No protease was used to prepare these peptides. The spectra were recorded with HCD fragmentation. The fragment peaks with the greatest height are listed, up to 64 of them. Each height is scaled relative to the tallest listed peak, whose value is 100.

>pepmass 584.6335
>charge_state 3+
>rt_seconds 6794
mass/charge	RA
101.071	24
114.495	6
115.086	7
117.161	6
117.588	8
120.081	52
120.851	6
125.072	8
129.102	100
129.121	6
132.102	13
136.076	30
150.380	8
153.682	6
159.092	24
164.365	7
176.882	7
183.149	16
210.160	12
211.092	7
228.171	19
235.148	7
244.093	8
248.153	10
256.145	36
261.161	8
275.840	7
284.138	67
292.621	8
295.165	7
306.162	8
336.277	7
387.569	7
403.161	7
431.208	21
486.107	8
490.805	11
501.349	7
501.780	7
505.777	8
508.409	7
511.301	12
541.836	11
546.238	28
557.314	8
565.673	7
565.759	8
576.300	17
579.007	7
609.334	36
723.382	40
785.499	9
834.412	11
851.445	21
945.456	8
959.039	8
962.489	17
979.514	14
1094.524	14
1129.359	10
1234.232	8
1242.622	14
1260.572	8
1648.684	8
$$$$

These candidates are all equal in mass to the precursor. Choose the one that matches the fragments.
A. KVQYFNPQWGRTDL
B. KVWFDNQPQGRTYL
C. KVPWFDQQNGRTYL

Final answer: C, KVPWFDQQNGRTYL.

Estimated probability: 99%
Assignments:
- 101.07: Imm-Q
- 120.08: Imm-F
- 132.10: y1
- 136.08: Imm-Y
- 159.09: Imm-W
- 210.16: b2-18
- 228.17: b2
- 295.17: y2
- 431.21: PWF internal
- 511.30: b4
- 546.24: PWFD internal
- 609.33: y5
- 723.38: y6
- 834.41: y7-17
- 851.45: y7
- 979.51: y8
- 1094.52: y9